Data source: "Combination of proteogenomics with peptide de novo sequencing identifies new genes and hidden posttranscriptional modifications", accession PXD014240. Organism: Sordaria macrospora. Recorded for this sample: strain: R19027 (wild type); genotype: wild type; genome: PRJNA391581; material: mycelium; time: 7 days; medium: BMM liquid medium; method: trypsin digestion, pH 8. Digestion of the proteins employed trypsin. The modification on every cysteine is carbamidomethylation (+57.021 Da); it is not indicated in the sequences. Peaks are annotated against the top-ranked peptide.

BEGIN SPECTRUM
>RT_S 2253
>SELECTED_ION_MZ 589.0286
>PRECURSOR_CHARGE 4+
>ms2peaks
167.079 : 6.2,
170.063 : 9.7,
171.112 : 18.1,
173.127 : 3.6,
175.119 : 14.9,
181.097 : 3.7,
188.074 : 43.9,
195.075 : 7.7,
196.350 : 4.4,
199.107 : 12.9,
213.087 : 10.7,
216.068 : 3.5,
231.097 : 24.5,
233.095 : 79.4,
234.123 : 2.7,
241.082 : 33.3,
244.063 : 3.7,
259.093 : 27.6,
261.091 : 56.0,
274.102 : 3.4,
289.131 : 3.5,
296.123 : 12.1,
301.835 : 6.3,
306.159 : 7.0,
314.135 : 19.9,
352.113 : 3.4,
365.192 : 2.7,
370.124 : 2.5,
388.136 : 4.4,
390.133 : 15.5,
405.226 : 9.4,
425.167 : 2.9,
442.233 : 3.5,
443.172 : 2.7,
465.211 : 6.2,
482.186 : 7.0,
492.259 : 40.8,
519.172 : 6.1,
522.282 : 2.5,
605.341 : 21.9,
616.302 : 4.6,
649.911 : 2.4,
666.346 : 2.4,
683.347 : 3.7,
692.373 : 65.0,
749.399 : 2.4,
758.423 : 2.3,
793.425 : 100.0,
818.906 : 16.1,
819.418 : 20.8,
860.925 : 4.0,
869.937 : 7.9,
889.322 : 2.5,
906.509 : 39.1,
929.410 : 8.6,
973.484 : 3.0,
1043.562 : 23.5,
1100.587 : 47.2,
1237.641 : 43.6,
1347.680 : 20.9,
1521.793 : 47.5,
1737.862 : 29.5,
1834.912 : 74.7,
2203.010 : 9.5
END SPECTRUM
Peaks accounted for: 175.119 [y1], 306.159 [y2], 405.226 [y3], 492.259 [y4], 605.341 [y5], 692.373 [y6], 793.425 [y7], 906.509 [y8], 1043.562 [y9], 522.282 [y9²⁺], 1100.587 [y10], 1237.641 [y11], 683.347 [y12²⁺], 1521.793 [y14], 818.906 [y15²⁺], 1737.862 [y16], 1834.912 [y17], 261.091 [b2], 390.133 [b3], 519.172 [b4], 889.322 [b8], 289.131 [y2-NH3], 1347.680 [y12-H2O], 860.925 [y16-NH3²⁺], 973.484 [y18-H2O²⁺], 233.095 [a2], 171.112 [int PT-CO], 181.097 [int PT-H2O], 199.107 [int PT], 231.097 [int EE-CO], 241.082 [int EE-H2O], 259.093 [int EE], 274.102 [int TDG], 296.123 [int PTD-H2O], 314.135 [int PTD], 365.192 [int VQH], 370.124 [int EEE-H2O], 388.136 [int EEE], 443.172 [int EPTD]
Best hit: MEEEPTDGVQHGHITSLSVMR (confident)
Modifications: none
Monoisotopic mass: 2352.0838 Da
Precursor mass error: +0.6 ppm
From protein: N-acetyltransferase domain-containing protein (SMACR_05534, A0A8S8ZZ98)
Protein positions: 69-89
Neutral mass: 2352.085 Da
Residues whose order the peaks leave open: M1-E2